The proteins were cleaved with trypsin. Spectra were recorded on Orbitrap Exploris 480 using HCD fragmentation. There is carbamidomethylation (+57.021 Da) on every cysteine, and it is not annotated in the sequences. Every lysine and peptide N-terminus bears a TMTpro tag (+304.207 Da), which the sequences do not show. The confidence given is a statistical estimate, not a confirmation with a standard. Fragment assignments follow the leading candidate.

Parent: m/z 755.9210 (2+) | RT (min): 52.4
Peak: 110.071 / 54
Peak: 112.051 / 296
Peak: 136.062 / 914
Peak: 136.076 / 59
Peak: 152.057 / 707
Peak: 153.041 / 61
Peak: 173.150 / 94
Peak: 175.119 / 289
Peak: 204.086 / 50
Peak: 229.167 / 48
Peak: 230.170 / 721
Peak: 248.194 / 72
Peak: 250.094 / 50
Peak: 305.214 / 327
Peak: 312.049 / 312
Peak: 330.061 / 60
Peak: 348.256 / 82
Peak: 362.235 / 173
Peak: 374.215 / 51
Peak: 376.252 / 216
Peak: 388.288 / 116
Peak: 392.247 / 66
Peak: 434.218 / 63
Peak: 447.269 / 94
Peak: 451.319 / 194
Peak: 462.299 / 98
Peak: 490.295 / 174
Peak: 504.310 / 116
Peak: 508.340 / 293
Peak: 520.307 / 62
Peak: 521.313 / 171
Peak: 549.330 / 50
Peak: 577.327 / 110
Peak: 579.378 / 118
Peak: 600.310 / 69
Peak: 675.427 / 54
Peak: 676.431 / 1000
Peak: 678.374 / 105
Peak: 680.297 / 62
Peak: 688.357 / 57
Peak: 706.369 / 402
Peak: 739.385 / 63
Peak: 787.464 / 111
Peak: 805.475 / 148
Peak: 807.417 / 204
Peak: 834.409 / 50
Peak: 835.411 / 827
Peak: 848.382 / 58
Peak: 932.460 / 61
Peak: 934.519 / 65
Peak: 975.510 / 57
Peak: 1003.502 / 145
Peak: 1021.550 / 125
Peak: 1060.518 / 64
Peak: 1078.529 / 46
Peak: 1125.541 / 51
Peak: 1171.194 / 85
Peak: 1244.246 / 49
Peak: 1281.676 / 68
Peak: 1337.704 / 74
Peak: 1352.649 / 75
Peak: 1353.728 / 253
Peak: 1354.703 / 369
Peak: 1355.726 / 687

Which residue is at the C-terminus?
K, that is, lysine.

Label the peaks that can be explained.
676.431	y_4
835.411	b_5
706.369	b_4
305.214	intact tag
508.340	y_2
807.417	a_5
451.319	y_1
490.295	b_2
362.235	b_1
805.475	y_5
1003.502	b_7
1021.550	y_7
579.378	y_3
787.464	y_5-H2O
577.327	b_3
678.374	a_4
462.299	a_2
934.519	y_6
1060.518	b_8
932.460	b_6
975.510	a_7
688.357	b_4-H2O
549.330	a_3

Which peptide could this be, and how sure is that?
GQSEEPAGK
Reliability: 99%
Also possible: nothing close

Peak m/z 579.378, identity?
m/z 579.378 corresponds to y_3, i.e. the last 3 residues (AGK), charge 1+.